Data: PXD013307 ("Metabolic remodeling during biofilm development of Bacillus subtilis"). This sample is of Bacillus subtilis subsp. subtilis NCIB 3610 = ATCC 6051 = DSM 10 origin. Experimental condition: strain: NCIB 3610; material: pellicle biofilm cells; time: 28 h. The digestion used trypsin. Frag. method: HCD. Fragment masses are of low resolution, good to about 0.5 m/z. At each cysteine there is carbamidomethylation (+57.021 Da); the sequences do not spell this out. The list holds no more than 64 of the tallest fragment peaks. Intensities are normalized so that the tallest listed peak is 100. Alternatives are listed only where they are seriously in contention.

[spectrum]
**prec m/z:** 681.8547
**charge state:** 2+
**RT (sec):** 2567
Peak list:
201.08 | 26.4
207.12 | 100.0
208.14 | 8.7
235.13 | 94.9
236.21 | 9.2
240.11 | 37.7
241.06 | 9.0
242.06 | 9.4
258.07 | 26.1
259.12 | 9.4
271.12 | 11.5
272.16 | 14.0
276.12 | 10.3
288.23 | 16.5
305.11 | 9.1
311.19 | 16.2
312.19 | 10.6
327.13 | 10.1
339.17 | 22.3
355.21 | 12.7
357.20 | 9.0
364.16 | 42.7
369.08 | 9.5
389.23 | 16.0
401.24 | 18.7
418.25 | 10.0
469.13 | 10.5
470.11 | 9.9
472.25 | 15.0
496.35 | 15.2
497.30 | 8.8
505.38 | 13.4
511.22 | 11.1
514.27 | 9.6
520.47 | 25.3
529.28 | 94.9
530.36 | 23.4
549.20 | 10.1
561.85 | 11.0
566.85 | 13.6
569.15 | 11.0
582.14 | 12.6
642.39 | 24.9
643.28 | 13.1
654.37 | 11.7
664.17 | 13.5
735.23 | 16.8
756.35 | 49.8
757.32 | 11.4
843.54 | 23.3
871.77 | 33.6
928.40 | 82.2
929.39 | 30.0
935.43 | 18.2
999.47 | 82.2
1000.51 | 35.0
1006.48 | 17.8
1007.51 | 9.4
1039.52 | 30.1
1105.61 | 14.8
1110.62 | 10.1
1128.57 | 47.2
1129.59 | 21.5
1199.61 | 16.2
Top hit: YAEAGDNIGALLR, 99%
Mods: none | Calculated mass: 1361.6939 Da | Error: +0.7 ppm | Share of listed intensity explained: 57% | Backbone bonds with an ion: 10 of 12 | Protein match: Elongation factor Tu (tuf, P33166) | Location: 270-282 | Protein's organism: Bacillus subtilis | Observed mass: 1361.695 Da | Termini: one end was not made by the enzyme | Residues whose order the peaks leave open: G5-D6, L12-R13
Labelled peaks: 207.12 (a2), 235.13 (b2), 529.28 (y5), 928.40 (y9), 999.47 (y10), 756.35 (y7), 1128.57 (y11), 364.16 (b3), 1000.51 (y10 iso1), 929.39 (y9 iso1), 642.39 (y6), 530.36 (y5 iso1), 1129.59 (y11 iso1), 401.24 (y3), 288.23 (y2), 1199.61 (y12), 472.25 (y4), 643.28 (y6 iso1), 271.12 (y2-NH3), 757.32 (y7 iso1), 511.22 (y5-H2O)